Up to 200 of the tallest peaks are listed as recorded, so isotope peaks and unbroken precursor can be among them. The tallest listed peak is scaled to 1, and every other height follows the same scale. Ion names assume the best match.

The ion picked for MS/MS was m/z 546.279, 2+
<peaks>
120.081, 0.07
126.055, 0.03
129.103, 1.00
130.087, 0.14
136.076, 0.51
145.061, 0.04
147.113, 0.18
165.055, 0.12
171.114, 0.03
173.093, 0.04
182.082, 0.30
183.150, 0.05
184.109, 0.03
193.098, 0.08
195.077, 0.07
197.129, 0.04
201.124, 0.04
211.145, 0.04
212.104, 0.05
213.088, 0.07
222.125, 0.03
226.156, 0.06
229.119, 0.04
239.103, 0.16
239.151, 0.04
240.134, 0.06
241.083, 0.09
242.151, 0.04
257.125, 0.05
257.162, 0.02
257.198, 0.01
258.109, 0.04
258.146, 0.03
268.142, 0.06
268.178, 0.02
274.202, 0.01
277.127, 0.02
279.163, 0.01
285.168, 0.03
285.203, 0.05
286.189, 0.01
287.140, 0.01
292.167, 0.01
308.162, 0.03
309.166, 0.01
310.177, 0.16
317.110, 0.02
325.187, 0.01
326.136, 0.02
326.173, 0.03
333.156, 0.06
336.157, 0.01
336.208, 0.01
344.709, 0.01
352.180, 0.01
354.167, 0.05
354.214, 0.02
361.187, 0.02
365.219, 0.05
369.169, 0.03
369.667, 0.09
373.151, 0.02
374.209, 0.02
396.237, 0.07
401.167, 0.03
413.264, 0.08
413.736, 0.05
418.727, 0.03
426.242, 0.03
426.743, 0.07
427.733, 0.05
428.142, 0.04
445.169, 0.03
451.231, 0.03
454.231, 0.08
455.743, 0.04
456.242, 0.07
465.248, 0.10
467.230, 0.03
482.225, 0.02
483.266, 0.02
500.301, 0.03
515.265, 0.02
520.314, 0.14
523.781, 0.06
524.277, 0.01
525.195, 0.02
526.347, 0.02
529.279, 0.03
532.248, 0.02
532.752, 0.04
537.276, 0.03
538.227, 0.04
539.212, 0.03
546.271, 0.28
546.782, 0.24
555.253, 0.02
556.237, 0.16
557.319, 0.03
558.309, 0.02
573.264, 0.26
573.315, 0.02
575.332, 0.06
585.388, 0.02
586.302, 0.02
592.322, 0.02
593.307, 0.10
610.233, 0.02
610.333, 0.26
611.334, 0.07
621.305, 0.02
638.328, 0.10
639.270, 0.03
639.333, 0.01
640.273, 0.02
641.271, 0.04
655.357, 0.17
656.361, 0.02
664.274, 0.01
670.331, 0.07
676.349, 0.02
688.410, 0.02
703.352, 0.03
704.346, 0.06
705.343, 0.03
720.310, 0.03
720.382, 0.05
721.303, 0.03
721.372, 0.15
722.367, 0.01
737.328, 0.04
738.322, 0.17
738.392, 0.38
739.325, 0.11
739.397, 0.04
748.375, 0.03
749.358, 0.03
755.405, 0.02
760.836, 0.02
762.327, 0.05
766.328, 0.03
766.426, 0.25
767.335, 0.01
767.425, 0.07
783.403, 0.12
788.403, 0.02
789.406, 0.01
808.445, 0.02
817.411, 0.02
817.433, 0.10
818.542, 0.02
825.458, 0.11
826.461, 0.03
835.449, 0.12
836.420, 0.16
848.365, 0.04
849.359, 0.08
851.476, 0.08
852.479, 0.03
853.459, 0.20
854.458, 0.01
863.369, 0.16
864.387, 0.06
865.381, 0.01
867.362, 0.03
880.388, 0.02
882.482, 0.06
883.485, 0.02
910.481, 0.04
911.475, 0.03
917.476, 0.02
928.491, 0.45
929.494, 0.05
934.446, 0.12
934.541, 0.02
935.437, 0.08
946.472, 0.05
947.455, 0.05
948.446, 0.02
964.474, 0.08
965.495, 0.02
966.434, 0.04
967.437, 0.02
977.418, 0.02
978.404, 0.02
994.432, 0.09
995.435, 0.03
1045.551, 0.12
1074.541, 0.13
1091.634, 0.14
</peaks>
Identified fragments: y1 +Y 182.082, y2 +G 239.103, y3 +S 326.136, y4 +K 454.231, y5 +R 610.333, y6 +Q 738.392, y7 +I 851.476, y7^2 426.242, b2 +[-17.0265]-QE 241.083, b3 +I 354.167, b4 +Q 482.225, b5 +R 638.328, b6 +K 766.426, b7 +S 853.459, b8 +G 910.481, b8^2 455.743, y5-18 592.322, y5-17 593.307, y6-18 720.382, y6-17 721.372, y6-17^2 361.187, b3-18 336.157, b5-17 621.305, b7-18 835.449, a2 213.088, a3 326.173, a7 825.458, a8 882.482, p-18^2 537.276, int(QRK) 413.264, int(IQRK) 526.347, imm Y 136.076, y5 isotope 611.334, b5 isotope 639.333, y6 isotope 739.397, b6 isotope 767.425, a7 isotope 826.461, y7 isotope 852.479, b7 isotope 854.458, a8 isotope 883.485
Leading candidate: [-17.0265]-QEIQRKSGY (secure, 99%)
Theoretical neutral mass: 1090.5407 Da
Matched intensity: 29%
Bonds covered: 7 of 8
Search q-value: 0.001
Observed mass: 1090.543 Da
Order taken from the database: Q1-E2

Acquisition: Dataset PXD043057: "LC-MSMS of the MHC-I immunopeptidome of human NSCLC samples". Taxon: Homo sapiens. Experimental condition: material: lung tumor tissue; clinical group: non-small cell lung carcinoma; extract: MHC class I immunoprecipitation (W6/32), eluted peptides. Enzyme field: none; sample not digested. Data acquired on orbitrap.